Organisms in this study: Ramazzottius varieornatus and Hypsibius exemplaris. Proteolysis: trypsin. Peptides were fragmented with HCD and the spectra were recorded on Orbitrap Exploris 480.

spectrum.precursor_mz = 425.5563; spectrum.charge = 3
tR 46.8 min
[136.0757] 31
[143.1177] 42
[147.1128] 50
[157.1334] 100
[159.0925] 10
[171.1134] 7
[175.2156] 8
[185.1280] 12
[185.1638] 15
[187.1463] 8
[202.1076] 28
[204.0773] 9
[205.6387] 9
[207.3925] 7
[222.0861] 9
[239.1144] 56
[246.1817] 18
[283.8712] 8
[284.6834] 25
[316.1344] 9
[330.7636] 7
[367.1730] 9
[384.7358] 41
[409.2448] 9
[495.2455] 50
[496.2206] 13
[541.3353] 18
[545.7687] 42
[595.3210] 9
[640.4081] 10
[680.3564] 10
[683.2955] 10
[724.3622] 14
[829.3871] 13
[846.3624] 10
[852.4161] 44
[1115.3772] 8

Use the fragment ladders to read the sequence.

The neutral mass of the precursor (m/z 425.5563, 3+) is 1273.647 Da.

y ions, from the C-terminus, starting at water plus a proton (19.018):
y1 147.1128: +128.0950 = K
y2 246.1817: +99.0689 = V
y3 409.2448: +163.0631 = Y
y4 595.3210: +186.0762 = W
y5 724.3622: +129.0412 = E
y6 852.4161: +128.0539 = Q
From the final y ion to the full peptide (MH+): 422.24 = unidentified residues

Reading, N- to C-terminus: (422.24 Da)QEWYVK (unresolved stretches are given as masses).

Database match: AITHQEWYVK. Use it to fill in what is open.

Gap 422.24 -> AITH (422.228)
Calculated mass 1273.646 Da; observed 1273.647 Da.

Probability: 99%
Assigned peaks: {"immonium Y": 136.0757, "y1": 147.1128, "a2": 157.1334, "immonium W": 159.0925, "b2": 185.1280, "int TH": 239.1144, "y2": 246.1817, "int THQ": 367.1730, "y3": 409.2448, "y7 2+": 495.2455, "y8 2+": 545.7687, "y4": 595.3210, "y5": 724.3622, "y6": 852.4161}